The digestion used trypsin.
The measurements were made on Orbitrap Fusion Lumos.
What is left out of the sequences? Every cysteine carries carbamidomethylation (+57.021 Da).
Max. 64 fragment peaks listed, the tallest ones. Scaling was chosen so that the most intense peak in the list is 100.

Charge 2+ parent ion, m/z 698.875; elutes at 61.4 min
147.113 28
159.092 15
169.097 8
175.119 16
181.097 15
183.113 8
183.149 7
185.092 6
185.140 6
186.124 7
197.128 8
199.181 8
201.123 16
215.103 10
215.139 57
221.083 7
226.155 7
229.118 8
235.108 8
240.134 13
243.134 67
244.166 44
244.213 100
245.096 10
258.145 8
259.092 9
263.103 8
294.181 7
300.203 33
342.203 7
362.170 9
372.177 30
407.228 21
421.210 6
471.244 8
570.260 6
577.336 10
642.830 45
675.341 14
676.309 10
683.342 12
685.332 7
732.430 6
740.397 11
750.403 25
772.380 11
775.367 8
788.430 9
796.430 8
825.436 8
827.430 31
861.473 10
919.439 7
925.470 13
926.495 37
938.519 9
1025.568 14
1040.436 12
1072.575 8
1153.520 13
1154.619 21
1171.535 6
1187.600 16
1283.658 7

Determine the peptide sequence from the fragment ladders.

Taking the precursor at m/z 698.875 with its charge of 2+, we get a neutral mass of 1395.735 Da.

The y-ion series, read from the C-terminus, with a start of 19.018 (water plus a proton):
y1 147.113: +128.095 = K
y2 244.166: +97.053 = P
y3 407.228: +163.062 = Y
y5 577.336: +170.108 = possibly A + V, or G + L/I
y6 740.397: +163.061 = Y
y7 827.430: +87.033 = S
y8 926.495: +99.065 = V
y9 1025.568: +99.073 = V
y10 1154.619: +129.051 = E
y11 1283.658: +129.039 = E
Beyond the last y ion, up to the whole peptide (MH+): 113.08 = L/I

b ions read from the N-terminal end; the starting point is a proton (1.007):
b2 243.134: +242.127 = possibly E + L/I, or K + N
b3 372.177: +129.043 = E
b4 471.244: +99.067 = V

Result: LEEVVSY[170.108]YPK, incomplete where a mass is shown. Any L could be I.

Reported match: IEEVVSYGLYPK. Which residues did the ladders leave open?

GL weighs 170.106, for the gap of 170.108.
Whole peptide: calculated 1395.729 Da, measured 1395.735.

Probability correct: 0.99
What each peak is:
243.134	b2
215.139	a2
244.166	y2
926.495	y8
827.430	y7
372.177	b3
147.113	y1
407.228	y3
1154.619	y10
1025.568	y9
740.397	y6
577.336	y5
471.244	b4
1283.658	y11
226.155	y2-H2O
421.210	int. SYGL